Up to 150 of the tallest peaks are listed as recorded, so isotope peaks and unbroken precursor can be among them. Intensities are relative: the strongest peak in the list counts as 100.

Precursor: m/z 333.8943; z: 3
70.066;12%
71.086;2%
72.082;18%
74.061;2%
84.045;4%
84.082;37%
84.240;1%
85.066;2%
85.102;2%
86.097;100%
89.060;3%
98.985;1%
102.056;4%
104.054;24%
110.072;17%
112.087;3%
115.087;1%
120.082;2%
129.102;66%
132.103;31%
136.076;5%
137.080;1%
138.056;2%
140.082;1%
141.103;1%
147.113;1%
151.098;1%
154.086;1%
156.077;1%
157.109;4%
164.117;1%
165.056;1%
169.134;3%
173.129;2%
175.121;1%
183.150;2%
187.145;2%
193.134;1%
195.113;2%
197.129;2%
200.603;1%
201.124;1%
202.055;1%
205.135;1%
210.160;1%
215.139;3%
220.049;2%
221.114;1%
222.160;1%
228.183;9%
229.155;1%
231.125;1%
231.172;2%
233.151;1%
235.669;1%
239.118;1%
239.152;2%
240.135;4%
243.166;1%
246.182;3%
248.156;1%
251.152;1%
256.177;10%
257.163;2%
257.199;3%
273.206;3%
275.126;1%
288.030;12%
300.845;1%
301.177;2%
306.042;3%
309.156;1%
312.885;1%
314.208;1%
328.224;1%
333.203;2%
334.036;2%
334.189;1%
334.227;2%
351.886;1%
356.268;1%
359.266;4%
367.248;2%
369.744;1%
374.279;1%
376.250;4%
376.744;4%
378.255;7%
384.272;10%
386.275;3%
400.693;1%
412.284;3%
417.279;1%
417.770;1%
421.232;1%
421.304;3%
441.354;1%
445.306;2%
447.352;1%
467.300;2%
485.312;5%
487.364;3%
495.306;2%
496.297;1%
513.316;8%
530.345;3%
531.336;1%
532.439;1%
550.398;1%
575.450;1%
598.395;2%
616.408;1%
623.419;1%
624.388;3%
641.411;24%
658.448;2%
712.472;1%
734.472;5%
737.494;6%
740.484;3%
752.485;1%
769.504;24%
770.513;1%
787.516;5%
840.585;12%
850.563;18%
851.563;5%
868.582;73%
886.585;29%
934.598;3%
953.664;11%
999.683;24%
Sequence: RVKEKKVL
Confidence in the match: 50%
Not ruled out: RVKEKKVI, probability 50%
Ions assigned for the first candidate: [(72.082, "imm. V"), (84.045, "imm. E-18"), (84.082, "imm. K-17"), (86.097, "imm. L/I"), (102.056, "imm. E"), (112.087, "imm. R-17"), (120.082, "b2-17^2"), (132.103, "y1"), (228.183, "a2"), (231.172, "y2"), (235.669, "y4-17^2"), (239.152, "b2-17"), (248.156, "b4-18^2"), (256.177, "b2"), (257.163, "b4^2"), (257.199, "internal-KK"), (328.224, "p-17^3"), (356.268, "internal-KKV"), (359.266, "y3"), (367.248, "b3-17"), (376.250, "b6-18^2"), (376.744, "b6-17^2"), (384.272, "b3"), (485.312, "internal-VKEK"), (487.364, "y4"), (495.306, "b4-18"), (496.297, "b4-17"), (513.316, "b4"), (598.395, "y5-18"), (616.408, "y5"), (624.388, "b5-17"), (641.411, "b5"), (752.485, "b6-17"), (769.504, "b6"), (770.513, "b6 isotope"), (840.585, "a7"), (850.563, "b7-18"), (851.563, "b7-18 isotope"), (868.582, "b7")]

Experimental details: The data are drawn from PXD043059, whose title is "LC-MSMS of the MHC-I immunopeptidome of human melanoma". Source organism: Homo sapiens. The sample: extract: MHC class I immunoprecipitated peptides. Take into account that no protease digestion was applied to these peptides. Acquisition instrument: orbitrap.